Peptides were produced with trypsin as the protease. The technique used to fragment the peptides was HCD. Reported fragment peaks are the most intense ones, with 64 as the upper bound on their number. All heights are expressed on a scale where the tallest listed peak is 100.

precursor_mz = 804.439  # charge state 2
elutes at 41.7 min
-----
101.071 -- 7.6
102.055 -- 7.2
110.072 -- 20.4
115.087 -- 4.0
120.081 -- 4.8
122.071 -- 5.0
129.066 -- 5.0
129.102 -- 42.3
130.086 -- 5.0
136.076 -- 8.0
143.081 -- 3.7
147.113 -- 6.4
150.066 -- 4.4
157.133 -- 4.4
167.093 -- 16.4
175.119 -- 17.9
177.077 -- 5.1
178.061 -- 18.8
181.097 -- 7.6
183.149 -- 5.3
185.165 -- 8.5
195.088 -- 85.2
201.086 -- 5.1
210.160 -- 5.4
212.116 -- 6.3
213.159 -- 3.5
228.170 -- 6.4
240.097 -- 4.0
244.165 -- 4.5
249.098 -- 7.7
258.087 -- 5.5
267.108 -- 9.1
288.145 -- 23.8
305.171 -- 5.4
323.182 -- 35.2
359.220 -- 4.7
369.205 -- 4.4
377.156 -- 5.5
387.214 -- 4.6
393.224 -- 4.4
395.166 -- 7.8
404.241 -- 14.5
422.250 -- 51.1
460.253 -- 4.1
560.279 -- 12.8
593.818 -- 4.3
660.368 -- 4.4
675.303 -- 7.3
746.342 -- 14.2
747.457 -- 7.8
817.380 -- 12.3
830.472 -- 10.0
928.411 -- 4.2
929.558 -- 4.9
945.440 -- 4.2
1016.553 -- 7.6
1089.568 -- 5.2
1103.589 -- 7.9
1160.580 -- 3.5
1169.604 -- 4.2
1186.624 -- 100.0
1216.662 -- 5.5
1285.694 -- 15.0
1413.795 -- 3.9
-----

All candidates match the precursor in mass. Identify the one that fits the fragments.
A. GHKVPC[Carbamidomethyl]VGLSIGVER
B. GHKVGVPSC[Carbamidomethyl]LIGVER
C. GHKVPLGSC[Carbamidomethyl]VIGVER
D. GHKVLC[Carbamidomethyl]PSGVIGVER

GHKVPC[Carbamidomethyl]VGLSIGVER (A). The matched b and y ions number 12 for A, 9 for B, 10 for C and 9 for D.

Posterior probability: 0.99
Annotated peaks: y1 = 175.119; y4 = 460.253; y6 = 660.368; y8 = 830.472; y10 = 1089.568; y11 = 1186.624; y11++ = 593.818; y12 = 1285.694; y13 = 1413.795; b2 = 195.088; b3 = 323.182; b4 = 422.250; y11-NH3 = 1169.604; b2-H2O = 177.077; b3-H2O = 305.171; b4-H2O = 404.241; a2 = 167.093; internal KV = 228.170; Imm-E = 102.055; Imm-H = 110.072